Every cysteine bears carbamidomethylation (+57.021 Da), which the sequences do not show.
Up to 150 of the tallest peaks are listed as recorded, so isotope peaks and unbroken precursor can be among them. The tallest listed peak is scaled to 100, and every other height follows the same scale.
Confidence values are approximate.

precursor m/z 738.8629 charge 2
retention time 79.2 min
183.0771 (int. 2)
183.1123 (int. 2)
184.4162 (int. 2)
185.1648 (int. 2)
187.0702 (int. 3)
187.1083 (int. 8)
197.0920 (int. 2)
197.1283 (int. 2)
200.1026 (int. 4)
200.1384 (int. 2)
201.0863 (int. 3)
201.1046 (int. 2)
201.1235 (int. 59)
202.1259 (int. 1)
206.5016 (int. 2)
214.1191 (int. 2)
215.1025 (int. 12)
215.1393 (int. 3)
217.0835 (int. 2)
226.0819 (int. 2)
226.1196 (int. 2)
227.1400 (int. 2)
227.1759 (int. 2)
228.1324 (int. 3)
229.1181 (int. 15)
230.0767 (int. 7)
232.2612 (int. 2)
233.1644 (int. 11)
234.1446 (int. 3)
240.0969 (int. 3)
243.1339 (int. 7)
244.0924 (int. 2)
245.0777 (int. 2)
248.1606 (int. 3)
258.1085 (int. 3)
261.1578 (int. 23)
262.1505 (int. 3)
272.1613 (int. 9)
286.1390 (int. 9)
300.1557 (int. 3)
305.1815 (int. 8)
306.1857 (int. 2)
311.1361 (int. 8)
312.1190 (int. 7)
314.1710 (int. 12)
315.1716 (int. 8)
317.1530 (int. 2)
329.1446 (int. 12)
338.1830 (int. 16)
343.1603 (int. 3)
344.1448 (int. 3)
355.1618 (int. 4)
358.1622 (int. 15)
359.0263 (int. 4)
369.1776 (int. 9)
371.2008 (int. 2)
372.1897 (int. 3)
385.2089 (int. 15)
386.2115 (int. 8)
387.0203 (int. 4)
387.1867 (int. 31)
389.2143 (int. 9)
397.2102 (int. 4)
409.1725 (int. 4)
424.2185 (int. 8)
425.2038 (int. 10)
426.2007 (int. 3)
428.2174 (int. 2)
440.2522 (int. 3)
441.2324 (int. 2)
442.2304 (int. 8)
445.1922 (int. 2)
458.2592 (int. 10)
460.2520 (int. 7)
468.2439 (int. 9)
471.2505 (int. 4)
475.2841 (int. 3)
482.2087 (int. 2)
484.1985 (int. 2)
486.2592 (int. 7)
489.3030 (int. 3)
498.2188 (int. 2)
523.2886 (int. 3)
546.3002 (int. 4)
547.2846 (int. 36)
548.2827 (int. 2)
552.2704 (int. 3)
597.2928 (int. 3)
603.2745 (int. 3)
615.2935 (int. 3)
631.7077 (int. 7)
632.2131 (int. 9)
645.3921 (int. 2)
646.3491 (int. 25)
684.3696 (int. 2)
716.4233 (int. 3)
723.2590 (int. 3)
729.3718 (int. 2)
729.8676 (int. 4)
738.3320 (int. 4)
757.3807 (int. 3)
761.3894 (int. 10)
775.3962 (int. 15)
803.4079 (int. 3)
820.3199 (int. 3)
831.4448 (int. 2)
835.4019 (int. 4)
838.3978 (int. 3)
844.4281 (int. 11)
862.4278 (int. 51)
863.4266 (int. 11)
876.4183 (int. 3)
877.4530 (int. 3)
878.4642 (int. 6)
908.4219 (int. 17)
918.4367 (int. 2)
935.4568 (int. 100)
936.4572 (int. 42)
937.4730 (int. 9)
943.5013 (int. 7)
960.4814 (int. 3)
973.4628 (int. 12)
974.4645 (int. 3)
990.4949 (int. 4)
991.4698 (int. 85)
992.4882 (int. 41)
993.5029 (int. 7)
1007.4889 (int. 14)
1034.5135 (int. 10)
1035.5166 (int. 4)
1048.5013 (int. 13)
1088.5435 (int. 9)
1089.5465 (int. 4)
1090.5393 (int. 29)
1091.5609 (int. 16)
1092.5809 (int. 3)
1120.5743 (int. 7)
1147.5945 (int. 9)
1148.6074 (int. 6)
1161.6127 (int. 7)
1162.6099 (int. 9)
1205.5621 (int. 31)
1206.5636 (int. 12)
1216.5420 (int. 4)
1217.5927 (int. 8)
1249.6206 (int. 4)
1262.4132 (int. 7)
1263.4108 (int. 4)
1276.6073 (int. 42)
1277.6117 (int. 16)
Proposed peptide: SLADVESQ(+0.98)VSAQNK (99%)
Mods: deamidation on Q8
Formula: C60H101N17O26
Calculated monoisotopic mass: 1475.7104 Da
Error: +0.6 ppm
Precursor neutral mass: 1475.711 Da
Marked peaks:
183.1123: b2-H2O
187.0702: AD internal
187.1083: VS internal
200.1026: AQ internal
201.1235: b2
202.1259: b2 isotope
215.1025: DV internal
217.0835: ES internal
229.1181: VE internal
261.1578: y2
272.1613: b3
286.1390: ADV internal
300.1557: LAD internal
344.1448: DVE internal
369.1776: b4-H2O
372.1897: y3-NH3
387.1867: b4
389.2143: y3
445.1922: VESQ(+0.98) internal
458.2592: a5
460.2520: y4
468.2439: b5-H2O
486.2592: b5
547.2846: y5
548.2827: y5 isotope
597.2928: b6-H2O
615.2935: b6
646.3491: y6
757.3807: y7-H2O
775.3962: y7
862.4278: y8
863.4266: y8 isotope
973.4628: y9-H2O
974.4645: y9-H2O isotope
991.4698: y9
1090.5393: y10
1205.5621: y11
1206.5636: y11 isotope
1276.6073: y12
1277.6117: y12 isotope

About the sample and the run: Source species: Homo sapiens. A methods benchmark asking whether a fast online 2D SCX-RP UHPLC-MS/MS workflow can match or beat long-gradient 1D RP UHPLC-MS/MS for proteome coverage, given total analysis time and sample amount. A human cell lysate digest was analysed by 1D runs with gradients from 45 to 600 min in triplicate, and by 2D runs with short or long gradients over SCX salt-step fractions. The sample: run type: fraction series; material: cell lysate tryptic digest; method: 2D SCX-RP UHPLC-MS/MS, long gradients; fraction: SCX 10 mM salt step. Proteins were cut into peptides with trypsin. Peptide fragmentation: HCD.